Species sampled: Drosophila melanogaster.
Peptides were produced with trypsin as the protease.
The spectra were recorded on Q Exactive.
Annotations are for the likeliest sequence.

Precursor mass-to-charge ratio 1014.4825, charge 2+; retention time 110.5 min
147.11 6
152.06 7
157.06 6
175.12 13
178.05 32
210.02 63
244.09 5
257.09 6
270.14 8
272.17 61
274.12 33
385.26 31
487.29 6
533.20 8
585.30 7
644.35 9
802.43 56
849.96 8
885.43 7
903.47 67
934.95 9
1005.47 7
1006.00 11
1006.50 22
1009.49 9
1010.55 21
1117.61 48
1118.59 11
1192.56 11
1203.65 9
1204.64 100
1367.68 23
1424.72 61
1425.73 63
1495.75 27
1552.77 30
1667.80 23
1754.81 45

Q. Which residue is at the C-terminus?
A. Arginine (R).

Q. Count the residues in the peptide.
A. Its length is 19 residues.

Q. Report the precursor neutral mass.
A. By the relation M = (m/z − 1.00728) × 2, M is 2026.950 Da.

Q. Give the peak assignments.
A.
  175.12 y1
  244.09 int(N(deam)GA)
  272.17 y2
  274.12 b2
  385.26 y3
  533.20 b5
  644.35 y5
  802.43 y7
  903.47 y8
  1005.47 p-H2O^2
  1117.61 y10
  1204.64 y11
  1367.68 y12
  1424.72 y13
  1425.73 y13 isotope
  1495.75 y14
  1552.77 y15
  1667.80 y16
  1754.81 y17

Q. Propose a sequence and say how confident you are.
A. IC(cam)SN(deam)GAGYSTLTGTC(cam)VLPR (very strong, 98%)

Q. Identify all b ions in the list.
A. b2 and b5.

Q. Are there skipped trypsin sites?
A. Count: 0.

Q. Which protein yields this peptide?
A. FI09530p (CG32302-RA, C9QP78), residues 125 to 143; the same sequence is also encoded elsewhere (other genes: 1).

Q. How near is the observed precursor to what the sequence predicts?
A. Theory gives m/z 1014.4799; the error is then +2.6 ppm.